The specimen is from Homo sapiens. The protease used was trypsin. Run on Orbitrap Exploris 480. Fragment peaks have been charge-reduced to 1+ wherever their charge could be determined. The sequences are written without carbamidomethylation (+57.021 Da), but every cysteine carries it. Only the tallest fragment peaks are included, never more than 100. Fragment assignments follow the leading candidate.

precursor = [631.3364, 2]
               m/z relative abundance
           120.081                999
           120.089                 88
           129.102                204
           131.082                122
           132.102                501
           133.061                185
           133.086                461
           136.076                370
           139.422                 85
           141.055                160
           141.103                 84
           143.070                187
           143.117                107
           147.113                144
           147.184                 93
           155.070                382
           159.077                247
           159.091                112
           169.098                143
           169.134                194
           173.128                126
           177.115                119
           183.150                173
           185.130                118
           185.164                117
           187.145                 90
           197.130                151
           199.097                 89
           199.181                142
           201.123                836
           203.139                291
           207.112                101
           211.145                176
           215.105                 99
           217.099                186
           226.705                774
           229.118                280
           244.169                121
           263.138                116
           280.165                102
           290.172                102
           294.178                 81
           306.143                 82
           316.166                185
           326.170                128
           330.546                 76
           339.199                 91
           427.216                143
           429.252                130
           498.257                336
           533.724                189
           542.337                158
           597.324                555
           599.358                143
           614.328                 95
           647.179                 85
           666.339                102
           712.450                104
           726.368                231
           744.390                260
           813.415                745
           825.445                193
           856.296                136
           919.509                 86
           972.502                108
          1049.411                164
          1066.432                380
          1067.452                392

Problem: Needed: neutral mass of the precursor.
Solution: Neutral mass: 1260.658 Da; formula: (m/z − 1.00728) × 2.

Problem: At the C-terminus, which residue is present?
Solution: L/I (leucine or isoleucine).

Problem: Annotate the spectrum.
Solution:
y1 132.102
y2 203.139
y3 290.172
b2 229.118
b3 326.170
b7 726.368
b8 825.445
b9 972.502
y2-H2O 185.130
a2 201.123
int. FSA 306.143
int. PVTE 427.216
int. PVTEA 498.257
int. PVTEAV 597.324
imm(F) 120.081

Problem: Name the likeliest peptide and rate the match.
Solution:
- DLPVTEAVFSAL	0.99